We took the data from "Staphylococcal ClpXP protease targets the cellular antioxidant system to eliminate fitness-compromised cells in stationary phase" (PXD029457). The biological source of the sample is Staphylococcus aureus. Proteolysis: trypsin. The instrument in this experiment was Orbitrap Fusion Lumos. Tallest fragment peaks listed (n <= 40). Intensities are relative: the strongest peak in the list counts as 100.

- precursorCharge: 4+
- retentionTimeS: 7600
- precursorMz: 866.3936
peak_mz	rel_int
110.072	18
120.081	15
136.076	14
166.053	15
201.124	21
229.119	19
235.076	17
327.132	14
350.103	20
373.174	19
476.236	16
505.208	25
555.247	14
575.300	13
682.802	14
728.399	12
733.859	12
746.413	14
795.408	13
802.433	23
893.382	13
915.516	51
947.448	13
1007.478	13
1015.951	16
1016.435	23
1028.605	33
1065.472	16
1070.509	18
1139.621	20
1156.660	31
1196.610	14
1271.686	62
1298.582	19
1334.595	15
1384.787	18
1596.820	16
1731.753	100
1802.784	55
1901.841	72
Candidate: VGTDIFLC(cam)TPDNVEVAGSITDHIENMEHSFD (prob. 90%)
PTMs: carbamidomethylation on C8; Observed mass: 3461.545 Da
Annotated peaks: 110.07 [Imm-H], 120.08 [Imm-F], 201.12 [internal-SI], 229.12 [internal-DI], 327.13 [internal-PDN], 373.17 [b4], 505.21 [y4], 555.25 [internal-PDNVE], 728.40 [b7-H2O], 746.41 [b7], 893.38 [y16-NH3++], 1007.48 [b9], 1015.95 [y18++], 1065.47 [y19++], 1731.75 [y15], 1802.78 [y16], 1901.84 [y17]